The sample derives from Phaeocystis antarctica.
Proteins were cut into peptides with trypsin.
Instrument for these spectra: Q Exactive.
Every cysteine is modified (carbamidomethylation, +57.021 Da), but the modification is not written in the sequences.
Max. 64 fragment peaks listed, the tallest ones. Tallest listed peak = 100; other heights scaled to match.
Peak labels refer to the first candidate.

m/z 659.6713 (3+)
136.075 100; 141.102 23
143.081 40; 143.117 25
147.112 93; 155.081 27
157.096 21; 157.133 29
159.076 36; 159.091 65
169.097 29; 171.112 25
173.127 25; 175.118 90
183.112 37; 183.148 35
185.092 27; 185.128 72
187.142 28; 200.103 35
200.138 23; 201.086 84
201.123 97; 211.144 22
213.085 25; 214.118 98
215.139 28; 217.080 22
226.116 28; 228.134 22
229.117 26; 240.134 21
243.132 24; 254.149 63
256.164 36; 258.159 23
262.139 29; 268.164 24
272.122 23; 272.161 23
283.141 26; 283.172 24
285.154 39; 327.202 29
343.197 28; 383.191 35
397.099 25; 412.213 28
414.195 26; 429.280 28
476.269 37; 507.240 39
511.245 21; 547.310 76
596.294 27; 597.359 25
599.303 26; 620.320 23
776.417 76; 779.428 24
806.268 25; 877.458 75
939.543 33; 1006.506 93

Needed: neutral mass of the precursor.
It is 1975.992 Da, since (m/z − 1.00728) × 3 gives that value.

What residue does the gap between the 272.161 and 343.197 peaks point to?
The gap comes to 71.036. The residue that fits is alanine (A), residue mass 71.037.

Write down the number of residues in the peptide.
It has 19 residues.

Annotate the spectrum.
y1 (147.112), y2 (262.139), y4 (476.269), y5 (547.310), y7 (776.417), y8 (877.458), y9 (1006.506), b2 (159.076), b3 (272.161), b4 (343.197), b3-18 (254.149), b5-18 (412.213), int(AIA) (256.164)

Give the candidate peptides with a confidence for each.
SAIASLEAEVETTQATLDK
Match confidence: confident, 99%

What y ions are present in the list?
y1, y2, y4, y5, y7, y8 and y9.

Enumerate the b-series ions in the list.
b2, b3 and b4.

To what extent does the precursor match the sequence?
From the calculated m/z, 659.6723, an error of -1.5 ppm follows.

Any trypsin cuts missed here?
Zero.